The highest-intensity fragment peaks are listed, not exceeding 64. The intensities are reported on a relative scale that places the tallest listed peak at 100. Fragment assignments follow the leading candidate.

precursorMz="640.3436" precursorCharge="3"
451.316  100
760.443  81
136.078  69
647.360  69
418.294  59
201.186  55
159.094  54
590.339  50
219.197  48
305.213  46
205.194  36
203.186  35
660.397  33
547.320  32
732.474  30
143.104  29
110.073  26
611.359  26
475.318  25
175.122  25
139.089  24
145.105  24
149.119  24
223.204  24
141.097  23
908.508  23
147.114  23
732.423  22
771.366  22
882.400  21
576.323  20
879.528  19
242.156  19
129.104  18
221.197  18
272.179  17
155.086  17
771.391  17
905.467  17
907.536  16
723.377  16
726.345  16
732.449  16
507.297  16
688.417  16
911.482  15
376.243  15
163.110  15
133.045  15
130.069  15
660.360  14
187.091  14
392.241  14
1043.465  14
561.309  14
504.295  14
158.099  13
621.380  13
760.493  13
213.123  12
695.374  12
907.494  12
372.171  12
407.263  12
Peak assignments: 451.316 y1 +K[iTRAQ8plex], 611.359 y2 +C[Carbamidomethyl], 771.391 y3 +C[Carbamidomethyl], 418.294 b1 +[iTRAQ8plex]-L, 475.318 b2 +G, 590.339 b3 +D, 647.360 b4 +G, 760.443 b5 +L, 907.536 b6 +F, 882.400 y4-NH3, 732.449 a5, 305.213 whole tag
Proposed sequence: [iTRAQ8plex]-LGDGLFLQC[Carbamidomethyl]C[Carbamidomethyl]K[iTRAQ8plex]
Chance of being right: 99%
Not ruled out: none
PTMs: an iTRAQ 8-plex tag on the N-terminus, carbamidomethylation on C9, carbamidomethylation on C10 and an iTRAQ 8-plex tag on K11 | Calculated monoisotopic mass: 1918.0266 Da | Matched intensity: 31% | Backbone bonds with an ion: 9 of 10 | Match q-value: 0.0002 | Organism: Felis catus | Residues the ladder does not order: L7-Q8

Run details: Sample organism: Felis catus. Recorded for this sample: time: 7 days post-infection. The protease here was trypsin. The mass spectrometer was TripleTOF 5600.